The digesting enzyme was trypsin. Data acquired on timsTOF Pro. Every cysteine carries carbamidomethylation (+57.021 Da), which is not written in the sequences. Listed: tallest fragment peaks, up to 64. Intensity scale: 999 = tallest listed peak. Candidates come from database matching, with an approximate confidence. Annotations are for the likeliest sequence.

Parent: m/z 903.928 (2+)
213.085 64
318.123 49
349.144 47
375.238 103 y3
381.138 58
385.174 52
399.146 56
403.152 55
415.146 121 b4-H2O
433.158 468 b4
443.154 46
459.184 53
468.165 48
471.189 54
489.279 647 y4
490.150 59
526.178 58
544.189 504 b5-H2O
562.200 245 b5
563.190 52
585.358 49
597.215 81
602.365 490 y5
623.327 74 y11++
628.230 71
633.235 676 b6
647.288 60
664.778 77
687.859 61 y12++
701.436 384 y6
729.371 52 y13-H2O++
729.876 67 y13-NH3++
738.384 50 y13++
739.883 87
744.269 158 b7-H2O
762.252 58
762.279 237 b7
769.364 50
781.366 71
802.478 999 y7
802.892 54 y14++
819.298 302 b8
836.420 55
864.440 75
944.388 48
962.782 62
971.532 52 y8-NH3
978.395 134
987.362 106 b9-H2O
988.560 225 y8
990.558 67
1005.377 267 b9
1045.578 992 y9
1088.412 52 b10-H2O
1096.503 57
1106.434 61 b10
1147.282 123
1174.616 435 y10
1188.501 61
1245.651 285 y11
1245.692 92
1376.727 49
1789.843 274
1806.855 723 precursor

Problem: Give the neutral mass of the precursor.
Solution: Evaluating 2 × (m/z − 1.00728) gives 1805.841 Da.

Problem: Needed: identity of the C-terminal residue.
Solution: Arginine, symbol R.

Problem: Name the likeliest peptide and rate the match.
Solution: DSETEAEGWTVINSLR, probability 0.99

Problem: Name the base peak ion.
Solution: What appears at m/z 802.478 is y7, namely the last 7 residues (TVINSLR), charge 1+.

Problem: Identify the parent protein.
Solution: Amino acid dehydrogenase (BKM63_03625, A0A1J7BXF1), residues 21 to 36; it is shared, with other genes numbering 1.

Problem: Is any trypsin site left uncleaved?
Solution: Zero missed sites.